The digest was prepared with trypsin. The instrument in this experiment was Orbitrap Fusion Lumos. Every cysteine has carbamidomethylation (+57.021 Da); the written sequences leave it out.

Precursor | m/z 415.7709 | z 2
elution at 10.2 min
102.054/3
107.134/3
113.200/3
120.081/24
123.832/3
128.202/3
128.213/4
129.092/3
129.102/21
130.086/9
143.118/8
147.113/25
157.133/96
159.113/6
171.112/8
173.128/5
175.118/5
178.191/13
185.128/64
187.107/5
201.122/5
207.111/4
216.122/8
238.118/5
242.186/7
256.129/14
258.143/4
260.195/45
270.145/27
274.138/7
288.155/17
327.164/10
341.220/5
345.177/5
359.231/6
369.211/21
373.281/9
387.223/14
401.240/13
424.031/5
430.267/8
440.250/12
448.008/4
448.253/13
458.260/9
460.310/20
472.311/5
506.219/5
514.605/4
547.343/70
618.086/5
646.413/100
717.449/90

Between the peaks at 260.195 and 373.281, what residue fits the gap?
The match is leucine or isoleucine (L/I): gap 113.086, residue mass 113.084.

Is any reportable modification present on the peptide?
Modifications to report: none.

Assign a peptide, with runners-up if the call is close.
1. LAVSSLLK [99%]

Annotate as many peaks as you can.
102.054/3 [?]
107.134/3 [?]
113.200/3 [?]
120.081/24 [?]
123.832/3 [?]
128.202/3 [?]
128.213/4 [?]
129.092/3 [?]
129.102/21 [y1-18]
130.086/9 [y1-17]
143.118/8 [internal AV-28]
147.113/25 [y1]
157.133/96 [a2]
159.113/6 [internal VS-28]
171.112/8 [internal AV]
173.128/5 [internal SL-28]
175.118/5 [?]
178.191/13 [?]
185.128/64 [b2]
187.107/5 [internal VS]
201.122/5 [internal SL]
207.111/4 [?]
216.122/8 [?]
238.118/5 [?]
242.186/7 [y2-18]
256.129/14 [internal VSS-18]
258.143/4 [internal AVS]
260.195/45 [y2]
270.145/27 [internal SSL-18]
274.138/7 [internal VSS]
288.155/17 [internal SSL]
327.164/10 [?]
341.220/5 [?]
345.177/5 [internal AVSS]
359.231/6 [y7^2]
369.211/21 [?]
373.281/9 [y3]
387.223/14 [internal VSSL]
401.240/13 [internal SSLL]
424.031/5 [?]
430.267/8 [a5]
440.250/12 [b5-18]
448.008/4 [?]
448.253/13 [?]
458.260/9 [b5]
460.310/20 [y4]
472.311/5 [?]
506.219/5 [?]
514.605/4 [?]
547.343/70 [y5]
618.086/5 [?]
646.413/100 [y6]
717.449/90 [y7]

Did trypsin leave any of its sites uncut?
No, none.

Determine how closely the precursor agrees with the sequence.
Theory gives m/z 415.7709; the error is then -0.1 ppm.